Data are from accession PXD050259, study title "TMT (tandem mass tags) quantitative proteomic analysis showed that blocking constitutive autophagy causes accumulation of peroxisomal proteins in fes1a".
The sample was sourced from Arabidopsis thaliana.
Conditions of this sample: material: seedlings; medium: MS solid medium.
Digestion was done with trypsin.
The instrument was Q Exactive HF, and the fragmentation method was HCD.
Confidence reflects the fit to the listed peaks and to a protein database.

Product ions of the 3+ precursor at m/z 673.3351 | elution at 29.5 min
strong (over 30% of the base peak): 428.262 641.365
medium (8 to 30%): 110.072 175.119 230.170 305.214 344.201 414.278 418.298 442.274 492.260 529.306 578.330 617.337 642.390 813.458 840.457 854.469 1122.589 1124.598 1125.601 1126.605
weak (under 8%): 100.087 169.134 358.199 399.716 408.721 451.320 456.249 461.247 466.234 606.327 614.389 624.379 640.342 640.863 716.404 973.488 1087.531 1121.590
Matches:
- (+304.21)-IC(+57.02)HTN(+0.98)NC(+57.02)PVGVASQR - 0.95
Precursor error: +2.0 ppm
Matched intensity: 33%
Backbone bonds with an ion: 11 of 14
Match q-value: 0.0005
Peak identities: [(110.07, "imm(H)"), (175.12, "y1"), (305.21, "cleaved tag"), (358.20, "b3^2+"), (399.72, "b4-H2O^2+"), (408.72, "b4^2+"), (418.30, "b1"), (461.25, "y4"), (466.23, "b5^2+"), (578.33, "b2"), (617.34, "y6"), (716.40, "y7"), (813.46, "y8"), (973.49, "y9"), (1087.53, "y10")]